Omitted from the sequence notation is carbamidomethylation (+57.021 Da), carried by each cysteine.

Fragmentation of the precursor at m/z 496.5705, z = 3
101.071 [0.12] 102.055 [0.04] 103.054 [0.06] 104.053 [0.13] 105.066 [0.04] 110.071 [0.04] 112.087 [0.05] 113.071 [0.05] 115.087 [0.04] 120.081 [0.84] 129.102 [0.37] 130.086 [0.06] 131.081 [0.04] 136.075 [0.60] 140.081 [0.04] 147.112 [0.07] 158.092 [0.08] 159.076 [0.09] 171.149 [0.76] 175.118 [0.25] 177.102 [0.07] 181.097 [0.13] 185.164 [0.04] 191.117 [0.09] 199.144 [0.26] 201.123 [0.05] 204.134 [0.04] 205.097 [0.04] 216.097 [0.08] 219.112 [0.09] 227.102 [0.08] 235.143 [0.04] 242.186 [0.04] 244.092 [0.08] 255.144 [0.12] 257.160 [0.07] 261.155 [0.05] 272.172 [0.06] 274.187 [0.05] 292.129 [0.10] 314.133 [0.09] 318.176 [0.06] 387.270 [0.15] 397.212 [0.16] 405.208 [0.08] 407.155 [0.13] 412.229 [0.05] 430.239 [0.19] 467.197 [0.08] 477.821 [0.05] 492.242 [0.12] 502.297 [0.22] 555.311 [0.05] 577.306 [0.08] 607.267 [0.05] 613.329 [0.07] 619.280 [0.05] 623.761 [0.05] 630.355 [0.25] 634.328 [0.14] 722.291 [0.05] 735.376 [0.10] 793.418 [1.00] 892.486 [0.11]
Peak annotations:
  147.11 y1 +K
  204.13 y2 +G
  261.16 y3 +G
  131.08 y3++
  318.18 y4 +G
  405.21 y5 +S
  492.24 y6 +S
  607.27 y7 +D
  722.29 y8 +D
  467.20 y10++ +PN
  623.76 y13++ +PES
  242.19 b2 +KL
  555.31 b5 +PES
  129.10 y1-H2O
  130.09 y1-NH3
  102.06 immonium E
Candidate peptides:
1. KLPESPNDDSSGGGK (prob. 90%)
PTMs: none
Molecular formula: C60H98N18O26
Calculated monoisotopic mass: 1486.6900 Da
Precursor mass error: -0.2 ppm
Intensity explained: 15%
Protein match: BMA-WAH-1 (bma-wah-1, A0A0K0JQ16)
Position in protein: 138-152
Species: Brugia malayi
Neutral mass: 1486.690 Da
Residues whose order the peaks leave open: K1-L2, P3-S5, P6-N7
Likely interfering peptide: FASQQGMTGFGTPR (3+), giving y1 175.12, b2 219.11, y2 272.17, y4 430.24, y5 577.31, b6 619.28, y6 634.33, y7 735.38

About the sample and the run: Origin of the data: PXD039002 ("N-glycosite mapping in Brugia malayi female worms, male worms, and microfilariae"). Origin (species): Brugia malayi. The protein sample was treated with trypsin for digestion. Mass spectrometer used: Q Exactive.